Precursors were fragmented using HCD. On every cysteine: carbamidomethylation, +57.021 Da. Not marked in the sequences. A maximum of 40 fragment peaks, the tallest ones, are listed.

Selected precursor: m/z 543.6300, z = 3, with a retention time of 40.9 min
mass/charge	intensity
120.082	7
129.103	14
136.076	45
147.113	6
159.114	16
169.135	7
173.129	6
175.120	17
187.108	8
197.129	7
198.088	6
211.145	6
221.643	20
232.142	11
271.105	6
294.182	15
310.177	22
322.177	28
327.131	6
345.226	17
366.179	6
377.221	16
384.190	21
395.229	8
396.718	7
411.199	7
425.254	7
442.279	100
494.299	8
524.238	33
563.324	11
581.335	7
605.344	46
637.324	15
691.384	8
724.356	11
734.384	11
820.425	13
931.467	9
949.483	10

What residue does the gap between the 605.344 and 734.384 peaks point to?
The separation is 129.040, consistent with glutamate (E) at residue mass 129.043.

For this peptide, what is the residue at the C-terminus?
Arginine [R].

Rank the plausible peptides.
VSPPVTVGGTEYPLGR
Est. probability: 99%
Other candidates: nothing close

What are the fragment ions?
imm(Y) 136.08; a2+ 159.11; internal PV-CO 169.14; y1+ 175.12; b2+ 187.11; internal PV 197.13; internal PL 211.15; y4++ 221.64; y2+ 232.14; internal PPV 294.18; y3+ 345.23; internal PPVT 395.23; y4-NH3+ 425.25; y4+ 442.28; internal PPVTV 494.30; b6-H2O+ 563.32; b6+ 581.34; y5+ 605.34; y6+ 734.38; y9-H2O+ 931.47; y9+ 949.48

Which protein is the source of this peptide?
Protein-arginine deiminase type-1 (PADI1, Q9ULC6), residues 414 to 429.

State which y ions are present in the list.
y1, y2, y3, y4, y5, y6 and y9.